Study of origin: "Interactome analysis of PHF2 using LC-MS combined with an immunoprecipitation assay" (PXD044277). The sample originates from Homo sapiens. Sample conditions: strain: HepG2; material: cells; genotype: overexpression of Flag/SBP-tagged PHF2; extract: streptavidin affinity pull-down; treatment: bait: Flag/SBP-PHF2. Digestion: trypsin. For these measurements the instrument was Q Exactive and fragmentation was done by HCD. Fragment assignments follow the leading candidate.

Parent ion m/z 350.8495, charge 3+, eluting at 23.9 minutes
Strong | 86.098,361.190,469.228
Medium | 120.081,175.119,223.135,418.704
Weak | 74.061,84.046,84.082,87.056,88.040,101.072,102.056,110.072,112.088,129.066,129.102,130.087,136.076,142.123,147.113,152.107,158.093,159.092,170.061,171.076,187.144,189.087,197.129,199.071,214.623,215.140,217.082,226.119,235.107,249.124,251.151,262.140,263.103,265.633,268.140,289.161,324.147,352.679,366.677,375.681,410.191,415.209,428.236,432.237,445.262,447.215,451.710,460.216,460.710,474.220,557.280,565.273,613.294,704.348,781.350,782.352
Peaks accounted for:
175.119 y1
445.262 y3
223.135 y3²⁺
361.190 y5²⁺
418.704 y6²⁺
469.228 y7²⁺
215.140 b2
158.093 y1-NH3
428.236 y3-NH3
214.623 y3-NH3²⁺
557.280 y4-NH3
704.348 y5-NH3
352.679 y5-NH3²⁺
410.191 y6-NH3²⁺
460.710 y7-NH3²⁺
197.129 b2-H2O
187.144 a2
189.087 internal TD-CO
199.071 internal TD-H2O
217.082 internal TD
235.107 internal DF-CO
263.103 internal DF
74.061 immonium T
84.046 immonium E-H2O
86.098 immonium L/I
87.056 immonium N
88.040 immonium D
102.056 immonium E
112.088 immonium R-NH3
120.081 immonium F
Potential peptides: {"ITDFENRR": "confident, 99%"}
Modifications: none
Formula: C44H71N15O15
Precursor error: +1.2 ppm
Matched intensity: 79%
Protein: Ubiquitin carboxyl-terminal hydrolase 7 (USP7, Q93009)
Protein's organism: Homo sapiens
Neutral mass: 1049.527 Da